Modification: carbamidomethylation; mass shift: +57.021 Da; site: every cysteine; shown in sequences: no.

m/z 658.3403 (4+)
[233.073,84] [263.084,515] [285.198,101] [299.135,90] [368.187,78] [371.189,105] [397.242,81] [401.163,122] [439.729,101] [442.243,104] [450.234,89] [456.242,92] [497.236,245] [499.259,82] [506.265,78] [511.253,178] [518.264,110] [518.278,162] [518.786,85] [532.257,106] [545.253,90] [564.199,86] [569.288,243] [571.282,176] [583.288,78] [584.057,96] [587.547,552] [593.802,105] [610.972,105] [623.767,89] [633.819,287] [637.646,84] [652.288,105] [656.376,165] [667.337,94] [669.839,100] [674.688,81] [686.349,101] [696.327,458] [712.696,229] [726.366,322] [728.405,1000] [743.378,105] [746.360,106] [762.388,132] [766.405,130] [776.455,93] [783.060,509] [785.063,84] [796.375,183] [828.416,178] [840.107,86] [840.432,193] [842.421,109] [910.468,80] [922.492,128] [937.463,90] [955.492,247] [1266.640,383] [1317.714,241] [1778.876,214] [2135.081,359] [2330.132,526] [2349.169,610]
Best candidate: LGIPDDKLNVNGGACALGHPIGASGAR
Conf.: probable, 90%
Runners-up: none close
Theoretical neutral mass: 2629.3395 Da
Backbone bonds with an ion: 9 of 26
Protein match: Acetyl-CoA acetyltransferase (CCNA_00938, A0A0H3C4Z7)
Taxon: Caulobacter vibrioides
Measured neutral mass: 2629.332 Da
Specificity: one end was not made by the enzyme
Annotated peaks: y6 518.264, y8 728.405, y10 922.492, y13 1266.640, y13^2 633.819, y16^2 726.366, y19 1778.876, y22 2135.081, y24^3 783.060, y24^4 587.547, b20^3 667.337, y20-H2O^2 937.463, y24-NH3 2330.132

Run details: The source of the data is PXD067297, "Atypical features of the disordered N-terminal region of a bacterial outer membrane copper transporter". The sample was obtained from Caulobacter vibrioides NA1000. The protein sample was treated with trypsin for digestion. Recorded on timsTOF Pro.